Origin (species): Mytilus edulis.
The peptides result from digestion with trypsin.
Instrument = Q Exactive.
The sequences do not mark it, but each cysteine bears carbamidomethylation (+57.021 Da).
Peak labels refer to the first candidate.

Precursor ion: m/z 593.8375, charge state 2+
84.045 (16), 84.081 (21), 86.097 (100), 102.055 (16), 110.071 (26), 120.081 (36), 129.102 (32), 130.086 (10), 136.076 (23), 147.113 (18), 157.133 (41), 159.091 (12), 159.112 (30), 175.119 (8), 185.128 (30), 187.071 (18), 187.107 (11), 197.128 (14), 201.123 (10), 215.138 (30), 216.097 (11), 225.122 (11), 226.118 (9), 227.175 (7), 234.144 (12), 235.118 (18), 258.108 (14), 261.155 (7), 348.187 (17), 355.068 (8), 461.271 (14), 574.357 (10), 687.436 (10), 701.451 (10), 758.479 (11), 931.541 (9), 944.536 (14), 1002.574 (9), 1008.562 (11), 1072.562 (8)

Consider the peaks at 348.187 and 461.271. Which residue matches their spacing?
The residue mass of leucine or isoleucine (L/I) is 113.084, which matches the gap of 113.084.

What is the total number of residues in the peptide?
11 residues.

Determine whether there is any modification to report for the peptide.
No reportable modification.

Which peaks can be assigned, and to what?
147.113 [y1 +K] | 261.155 [y2 +N] | 348.187 [y3 +S] | 461.271 [y4 +L] | 574.357 [y5 +I] | 687.436 [y6 +L] | 758.479 [y7 +A] | 944.536 [y9 +GE] | 129.102 [y1-H2O] | 130.086 [y1-NH3] | 225.122 [b2-H2O] | 102.055 [a1] | 215.138 [a2] | 258.108 [internal GEA] | 84.045 [Imm-E-H2O] | 84.081 [Imm-K-NH3] | 86.097 [Imm-L/I]

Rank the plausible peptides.
ELGEALILSNK (prob. 99%)

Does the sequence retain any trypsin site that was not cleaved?
None present.

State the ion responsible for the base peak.
m/z 86.097 is assigned as Imm-L/I, that is, the immonium ion of leucine or isoleucine.

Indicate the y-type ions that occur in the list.
y1, y2, y3, y4, y5, y6, y7 and y9.

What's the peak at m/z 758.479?
m/z 758.479 is due to y7, that is, the last 7 residues (ALILSNK), charge 1+.